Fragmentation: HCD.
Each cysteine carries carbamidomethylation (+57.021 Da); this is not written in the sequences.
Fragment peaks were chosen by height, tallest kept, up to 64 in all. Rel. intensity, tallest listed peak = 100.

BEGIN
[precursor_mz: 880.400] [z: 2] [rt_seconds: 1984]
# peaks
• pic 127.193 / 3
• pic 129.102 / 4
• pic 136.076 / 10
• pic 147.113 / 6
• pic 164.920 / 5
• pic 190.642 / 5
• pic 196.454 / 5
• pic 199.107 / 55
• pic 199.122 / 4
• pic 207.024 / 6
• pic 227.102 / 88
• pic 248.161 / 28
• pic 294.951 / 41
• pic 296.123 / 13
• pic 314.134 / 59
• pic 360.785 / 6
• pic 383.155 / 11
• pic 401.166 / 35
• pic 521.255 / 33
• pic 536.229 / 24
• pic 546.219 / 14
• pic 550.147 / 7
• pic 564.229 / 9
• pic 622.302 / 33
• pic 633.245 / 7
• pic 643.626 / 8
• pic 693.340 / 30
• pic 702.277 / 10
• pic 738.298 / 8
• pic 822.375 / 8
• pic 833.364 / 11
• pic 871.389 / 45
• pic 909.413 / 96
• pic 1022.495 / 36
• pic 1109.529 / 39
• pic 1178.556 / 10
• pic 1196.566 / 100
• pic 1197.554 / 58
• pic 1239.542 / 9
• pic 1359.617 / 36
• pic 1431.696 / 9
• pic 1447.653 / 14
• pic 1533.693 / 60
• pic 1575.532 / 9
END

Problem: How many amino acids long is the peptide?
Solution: Number of residues: 17.

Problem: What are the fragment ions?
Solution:
147.113 → y1 +K
248.161 → y2 +T
521.255 → y5 +GSE
622.302 → y6 +T
693.340 → y7 +A
822.375 → y8 +E
909.413 → y9 +S
1022.495 → y10 +I
1109.529 → y11 +S
1196.566 → y12 +S
1359.617 → y13 +Y
1533.693 → y15 +SS
227.102 → b2 +PE
314.134 → b3 +S
401.166 → b4 +S
564.229 → b5 +Y
738.298 → b7 +SS
1239.542 → b12
129.102 → y1-H2O
1178.556 → y12-H2O
296.123 → b3-H2O
383.155 → b4-H2O
546.219 → b5-H2O
633.245 → b6-H2O
833.364 → b8-H2O
199.107 → a2
871.389 → p-H2O++
136.076 → Y immonium

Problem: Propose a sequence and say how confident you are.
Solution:
#1 PESSYSSISEATGSETK 0.99